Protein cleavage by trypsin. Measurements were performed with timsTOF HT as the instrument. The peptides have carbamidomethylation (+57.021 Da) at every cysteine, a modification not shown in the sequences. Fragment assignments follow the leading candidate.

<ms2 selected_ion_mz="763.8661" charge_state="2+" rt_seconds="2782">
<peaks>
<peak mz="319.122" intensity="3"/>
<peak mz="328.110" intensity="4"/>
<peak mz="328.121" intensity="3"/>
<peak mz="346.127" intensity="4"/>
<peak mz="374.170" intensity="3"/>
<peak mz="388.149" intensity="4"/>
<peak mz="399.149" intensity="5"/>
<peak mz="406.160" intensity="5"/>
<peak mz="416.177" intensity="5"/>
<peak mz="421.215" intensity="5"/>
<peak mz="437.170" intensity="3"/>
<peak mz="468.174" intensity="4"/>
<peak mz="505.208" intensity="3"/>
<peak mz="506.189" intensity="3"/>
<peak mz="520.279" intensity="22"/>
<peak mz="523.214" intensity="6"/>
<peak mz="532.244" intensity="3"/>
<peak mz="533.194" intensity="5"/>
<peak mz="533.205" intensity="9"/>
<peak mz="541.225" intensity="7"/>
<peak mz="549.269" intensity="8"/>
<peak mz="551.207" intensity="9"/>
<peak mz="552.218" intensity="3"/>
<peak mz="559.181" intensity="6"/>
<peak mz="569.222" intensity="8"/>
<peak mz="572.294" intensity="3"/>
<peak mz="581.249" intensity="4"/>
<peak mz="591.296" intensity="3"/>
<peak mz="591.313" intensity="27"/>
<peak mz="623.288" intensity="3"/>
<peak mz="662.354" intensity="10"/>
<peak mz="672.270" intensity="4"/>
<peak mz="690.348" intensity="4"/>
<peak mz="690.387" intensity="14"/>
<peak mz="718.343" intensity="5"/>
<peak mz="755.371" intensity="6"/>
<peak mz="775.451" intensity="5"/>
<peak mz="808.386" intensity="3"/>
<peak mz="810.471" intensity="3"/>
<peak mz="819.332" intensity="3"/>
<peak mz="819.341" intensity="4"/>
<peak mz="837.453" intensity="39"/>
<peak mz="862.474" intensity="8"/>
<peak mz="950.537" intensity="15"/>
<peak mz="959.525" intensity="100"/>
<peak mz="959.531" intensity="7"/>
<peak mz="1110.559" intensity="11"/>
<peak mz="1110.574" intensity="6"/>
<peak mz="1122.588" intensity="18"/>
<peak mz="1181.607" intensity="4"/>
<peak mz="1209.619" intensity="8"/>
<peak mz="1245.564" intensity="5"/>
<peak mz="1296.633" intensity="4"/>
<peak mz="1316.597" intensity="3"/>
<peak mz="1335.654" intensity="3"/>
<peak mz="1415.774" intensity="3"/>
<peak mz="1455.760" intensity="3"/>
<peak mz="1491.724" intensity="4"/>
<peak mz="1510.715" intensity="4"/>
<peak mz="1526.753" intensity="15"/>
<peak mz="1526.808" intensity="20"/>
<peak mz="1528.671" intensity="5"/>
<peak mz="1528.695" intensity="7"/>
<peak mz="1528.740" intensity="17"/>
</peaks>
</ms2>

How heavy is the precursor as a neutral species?
The neutral mass is 1525.718 Da, from (m/z − 1.00728) × 2.

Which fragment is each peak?
520.28: y4+ | 591.31: y5+ +A | 690.39: y6+ +V | 837.45: y7+ +F | 950.54: y8+ +I | 1110.56: y9+ +C | 1181.61: y10+ +A | 1296.63: y11+ +D | 346.13: b3+ +ETD | 399.15: b4-H2O+ | 559.18: b5-H2O+ | 672.27: b6-H2O+ | 819.33: b7-H2O+ | 374.17: PEF internal

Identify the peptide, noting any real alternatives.
ETDACIFVAPEFK
Conf.: very strong, 99%

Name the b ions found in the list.
b3.